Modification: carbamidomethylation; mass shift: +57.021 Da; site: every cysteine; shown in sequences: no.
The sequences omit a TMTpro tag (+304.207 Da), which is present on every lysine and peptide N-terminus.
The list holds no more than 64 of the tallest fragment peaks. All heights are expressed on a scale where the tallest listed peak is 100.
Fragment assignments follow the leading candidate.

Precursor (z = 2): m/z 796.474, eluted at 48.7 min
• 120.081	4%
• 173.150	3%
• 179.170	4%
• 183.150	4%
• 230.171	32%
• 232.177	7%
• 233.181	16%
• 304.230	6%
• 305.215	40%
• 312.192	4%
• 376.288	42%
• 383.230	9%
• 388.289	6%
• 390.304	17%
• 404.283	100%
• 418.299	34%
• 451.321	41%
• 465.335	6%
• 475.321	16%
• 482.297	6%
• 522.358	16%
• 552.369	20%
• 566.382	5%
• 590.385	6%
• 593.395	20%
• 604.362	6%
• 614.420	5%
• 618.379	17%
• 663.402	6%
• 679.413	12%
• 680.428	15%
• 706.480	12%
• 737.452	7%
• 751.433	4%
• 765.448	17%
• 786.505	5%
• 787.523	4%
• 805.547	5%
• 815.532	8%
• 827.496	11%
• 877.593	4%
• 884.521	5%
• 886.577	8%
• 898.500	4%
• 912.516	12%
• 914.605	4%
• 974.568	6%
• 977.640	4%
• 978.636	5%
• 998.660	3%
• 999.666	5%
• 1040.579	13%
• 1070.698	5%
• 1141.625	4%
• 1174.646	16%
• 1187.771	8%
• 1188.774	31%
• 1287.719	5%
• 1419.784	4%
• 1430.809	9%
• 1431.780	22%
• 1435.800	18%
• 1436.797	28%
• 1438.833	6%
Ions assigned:
120.081  imm. F
305.215  tag ion
390.304  a1
418.299  b1
451.321  y1
475.321  b2
552.369  y2
590.385  a3
618.379  b3
663.402  y3-NH3
680.428  y3
737.452  a4
765.448  b4
827.496  y4
884.521  a5
912.516  b5
974.568  y5
1040.579  b6
1141.625  b7
1174.646  y7
First choice: LGE(+14.02)FFQTK (confidence 90%)
Elemental formula: C63[13C]14H120N12[15N]4O19 | Cleavages seen: 7 of 7 | Protein: 116 kDa U5 small nuclear ribonucleoprotein component (EFTUD2, Q15029) | Organism: Homo sapiens

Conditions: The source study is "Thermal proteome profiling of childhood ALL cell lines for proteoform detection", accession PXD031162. Derived from Homo sapiens. Enzyme used for proteolysis: trypsin. These are HCD spectra acquired on Q Exactive HF.